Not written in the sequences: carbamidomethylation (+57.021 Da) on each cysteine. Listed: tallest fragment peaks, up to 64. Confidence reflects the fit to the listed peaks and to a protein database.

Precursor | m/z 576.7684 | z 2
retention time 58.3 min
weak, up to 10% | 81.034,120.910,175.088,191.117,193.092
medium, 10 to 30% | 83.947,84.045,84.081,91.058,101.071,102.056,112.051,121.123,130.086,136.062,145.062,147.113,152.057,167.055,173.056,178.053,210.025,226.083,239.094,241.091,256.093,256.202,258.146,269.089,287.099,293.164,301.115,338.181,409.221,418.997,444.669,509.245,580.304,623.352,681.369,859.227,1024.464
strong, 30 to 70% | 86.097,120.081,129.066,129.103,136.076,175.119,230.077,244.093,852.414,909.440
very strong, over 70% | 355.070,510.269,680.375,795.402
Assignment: AGDGGN(deam)GITAYR (99%)
Elemental formula: C47H73N15O19
Calculated monoisotopic mass: 1151.5207 Da
Mass error: +1.3 ppm
Matched intensity: 55%
Source protein: GTPase Obg (obg, Q99TK9)
Peak annotations:
- 175.119: y(1)
- 338.181: y(2)
- 409.221: y(3)
- 510.269: y(4)
- 623.352: y(5)
- 680.375: y(6)
- 795.402: y(7)
- 852.414: y(8)
- 909.440: y(9)
- 1024.464: y(10)
- 129.066: b(2)
- 244.093: b(3)
- 301.115: b(4)
- 226.083: b(3)-H2O
- 101.071: a(2)
- 145.062: internal GD-CO
- 173.056: internal GD
- 230.077: internal GDG
- 287.099: internal GDGG
- 86.097: immonium L/I
- 136.076: immonium Y

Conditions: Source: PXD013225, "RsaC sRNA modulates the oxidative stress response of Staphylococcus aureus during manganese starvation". This one is from Staphylococcus aureus. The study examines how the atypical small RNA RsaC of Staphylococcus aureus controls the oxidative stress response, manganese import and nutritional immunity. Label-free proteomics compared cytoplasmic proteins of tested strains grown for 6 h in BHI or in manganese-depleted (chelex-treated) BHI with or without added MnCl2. The sample: material: cytoplasmic proteins; method: label-free nanoLC-MS/MS. Proteolytic enzyme: trypsin.